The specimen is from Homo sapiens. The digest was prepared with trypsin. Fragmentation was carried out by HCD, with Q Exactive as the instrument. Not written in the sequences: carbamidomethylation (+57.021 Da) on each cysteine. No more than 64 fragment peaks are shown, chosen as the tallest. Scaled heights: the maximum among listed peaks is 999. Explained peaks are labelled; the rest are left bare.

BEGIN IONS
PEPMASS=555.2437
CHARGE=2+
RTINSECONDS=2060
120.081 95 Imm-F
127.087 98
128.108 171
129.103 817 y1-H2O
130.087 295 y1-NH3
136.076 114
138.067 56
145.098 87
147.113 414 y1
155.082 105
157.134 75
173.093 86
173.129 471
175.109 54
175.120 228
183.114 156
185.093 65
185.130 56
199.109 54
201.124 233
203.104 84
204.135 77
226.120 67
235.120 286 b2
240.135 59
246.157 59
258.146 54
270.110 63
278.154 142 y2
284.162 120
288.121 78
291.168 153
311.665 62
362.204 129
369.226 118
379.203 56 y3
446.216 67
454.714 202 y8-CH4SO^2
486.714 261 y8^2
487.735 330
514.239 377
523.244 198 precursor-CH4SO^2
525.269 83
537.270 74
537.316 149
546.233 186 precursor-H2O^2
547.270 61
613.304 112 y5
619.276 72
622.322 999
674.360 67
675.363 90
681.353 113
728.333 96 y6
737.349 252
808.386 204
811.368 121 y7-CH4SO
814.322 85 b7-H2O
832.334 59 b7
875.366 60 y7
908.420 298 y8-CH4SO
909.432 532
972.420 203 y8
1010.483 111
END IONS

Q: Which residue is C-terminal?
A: Lysine, written K.

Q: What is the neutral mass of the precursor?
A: Neutral mass: 1108.473 Da; formula: (m/z − 1.00728) × 2.

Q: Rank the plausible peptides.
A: HPM(+15.99)DFSTMK (high, 99%)

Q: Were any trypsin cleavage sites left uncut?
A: None.

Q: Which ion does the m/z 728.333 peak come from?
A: The ion observed at m/z 728.333 is y6. It represents the last 6 residues (DFSTMK), charge 1+.

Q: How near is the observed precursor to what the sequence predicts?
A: With a calculated m/z of 555.2414, the error comes to +4.2 ppm.